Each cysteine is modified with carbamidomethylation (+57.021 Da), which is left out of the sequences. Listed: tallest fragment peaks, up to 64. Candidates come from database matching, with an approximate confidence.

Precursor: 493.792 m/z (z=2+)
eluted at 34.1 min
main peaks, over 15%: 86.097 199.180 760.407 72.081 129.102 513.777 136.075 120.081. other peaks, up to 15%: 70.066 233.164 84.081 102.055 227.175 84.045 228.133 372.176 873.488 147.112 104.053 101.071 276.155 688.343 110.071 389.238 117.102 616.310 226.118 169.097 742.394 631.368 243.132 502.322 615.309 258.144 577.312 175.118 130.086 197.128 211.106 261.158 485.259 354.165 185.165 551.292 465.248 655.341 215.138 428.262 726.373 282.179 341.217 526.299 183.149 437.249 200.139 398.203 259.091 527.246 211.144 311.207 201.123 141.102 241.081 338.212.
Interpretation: LIEELLEK (confidence 0.99)
Monoisotopic mass: 985.5696 Da | Cleavages seen: 7 of 7 | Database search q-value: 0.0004 | Protein: Spectrin beta chain (NEZAVI_LOCUS1496, A0A9P0E8D2) | Residues: 1565-1572 | Taxon: Nezara viridula | Observed mass: 985.569 Da | Stretches of unproven order: none
Matched peaks: 84.045 is imm(E-H2O), 84.081 is imm(K-NH3), 86.097 is imm(L/I), 102.055 is imm(E), 129.102 is y1-H2O, 130.086 is y1-NH3, 147.112 is y1, 199.180 is a2, 215.138 is int. IE-CO, 227.175 is b2, 241.081 is int. EE-H2O, 243.132 is int. IE, 258.144 is y2-H2O, 259.091 is int. EE, 276.155 is y2, 354.165 is int. IEE-H2O, 372.176 is int. IEE, 389.238 is y3, 437.249 is y7++, 485.259 is b4, 502.322 is y4, 631.368 is y5, 742.394 is y6-H2O, 760.407 is y6, 873.488 is y7

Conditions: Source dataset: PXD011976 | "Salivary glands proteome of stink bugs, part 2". The biological source of the sample is Nezara viridula. Experimental condition: material: salivary glands; sex and stage: mature female; extract: soluble protein extract, trypsin digest. Proteins were subjected to digestion with trypsin. The mass spectrometer used for acquisition was Q Exactive Plus.